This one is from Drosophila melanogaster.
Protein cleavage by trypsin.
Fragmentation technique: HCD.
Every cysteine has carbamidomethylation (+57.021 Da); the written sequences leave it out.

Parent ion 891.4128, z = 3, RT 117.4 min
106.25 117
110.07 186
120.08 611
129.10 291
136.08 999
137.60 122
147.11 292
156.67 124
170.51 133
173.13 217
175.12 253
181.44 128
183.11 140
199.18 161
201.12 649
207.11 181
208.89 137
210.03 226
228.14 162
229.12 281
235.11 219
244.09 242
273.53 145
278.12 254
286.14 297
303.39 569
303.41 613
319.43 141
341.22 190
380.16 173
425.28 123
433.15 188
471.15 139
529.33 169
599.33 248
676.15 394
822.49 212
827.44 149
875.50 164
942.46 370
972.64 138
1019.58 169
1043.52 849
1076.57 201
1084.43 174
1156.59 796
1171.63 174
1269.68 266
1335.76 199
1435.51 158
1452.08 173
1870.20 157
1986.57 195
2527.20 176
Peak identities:
175.12,y1
137.60,y2++
599.33,y5
827.44,y7
942.46,y8
1043.52,y9
1156.59,y10
1269.68,y11
235.11,b2
380.16,b3-H2O
207.11,a2
433.15,internal SCNA
110.07,imm(H)
120.08,imm(F)
136.08,imm(Y)
Possible identities:
1. FSYNECGLSCNALLTDDITHSVR, good, 90%
Modified residues: only the fixed ones
Elemental formula: C112H174N32O40S2
Theoretical neutral mass: 2671.2007 Da
Precursor mass error: +6.0 ppm
Precursor neutral mass: 2671.217 Da
Order not fixed by the main ion series: F1-S2, Y3-A12, D17-I18, T19-S21